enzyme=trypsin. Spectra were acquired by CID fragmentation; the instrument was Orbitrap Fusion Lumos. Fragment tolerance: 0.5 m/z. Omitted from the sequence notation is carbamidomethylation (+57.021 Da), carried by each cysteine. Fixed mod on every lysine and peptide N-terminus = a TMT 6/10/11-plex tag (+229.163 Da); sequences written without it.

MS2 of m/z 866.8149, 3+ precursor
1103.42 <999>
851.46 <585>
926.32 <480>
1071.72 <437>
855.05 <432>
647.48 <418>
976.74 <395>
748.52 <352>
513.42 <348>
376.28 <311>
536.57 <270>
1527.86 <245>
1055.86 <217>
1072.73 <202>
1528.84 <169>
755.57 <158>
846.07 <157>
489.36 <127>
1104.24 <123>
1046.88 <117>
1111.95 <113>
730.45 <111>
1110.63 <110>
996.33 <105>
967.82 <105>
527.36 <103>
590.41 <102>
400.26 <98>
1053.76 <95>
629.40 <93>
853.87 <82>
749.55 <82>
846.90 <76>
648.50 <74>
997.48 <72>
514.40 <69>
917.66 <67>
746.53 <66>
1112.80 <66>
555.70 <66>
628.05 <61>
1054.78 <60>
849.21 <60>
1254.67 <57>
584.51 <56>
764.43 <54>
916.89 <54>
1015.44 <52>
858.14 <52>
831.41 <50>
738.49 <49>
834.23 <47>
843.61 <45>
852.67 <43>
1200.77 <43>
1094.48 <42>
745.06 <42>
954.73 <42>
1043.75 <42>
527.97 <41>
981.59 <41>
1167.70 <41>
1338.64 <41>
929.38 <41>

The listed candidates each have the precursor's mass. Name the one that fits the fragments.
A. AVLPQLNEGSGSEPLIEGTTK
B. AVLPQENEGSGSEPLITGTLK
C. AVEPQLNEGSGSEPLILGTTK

B: AVLPQENEGSGSEPLITGTLK. A count of matched b and y ions gives 8 for A, 18 for B and 12 for C.

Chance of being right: 99%
Fragment ions: 1103.42 -> b20-H2O²⁺ | 926.32 -> b16²⁺ | 1071.72 -> y8 | 647.48 -> y4 | 976.74 -> b17²⁺ | 748.52 -> y5 | 513.42 -> b3 | 376.28 -> y1 | 536.57 -> y8²⁺ | 1527.86 -> b13 | 1055.86 -> b19²⁺ | 1072.73 -> y8+i | 1528.84 -> b13+i | 755.57 -> b13-H2O²⁺ | 489.36 -> y2 | 1111.95 -> b20²⁺ | 730.45 -> y5-H2O | 1110.63 -> b8 | 996.33 -> b18-H2O²⁺ | 967.82 -> b17-H2O²⁺ | 590.41 -> y3 | 400.26 -> b2 | 1053.76 -> y8-H2O | 629.40 -> y4-H2O | 749.55 -> y5+i | 648.50 -> y4+i | 514.40 -> b3+i | 628.05 -> b10²⁺ | 1254.67 -> b10 | 764.43 -> b13²⁺ | 738.49 -> b5 | 843.61 -> y6-H2O | 1200.77 -> y9 | 745.06 -> y13²⁺ | 1043.75 -> y18²⁺ | 981.59 -> b7 | 1167.70 -> b9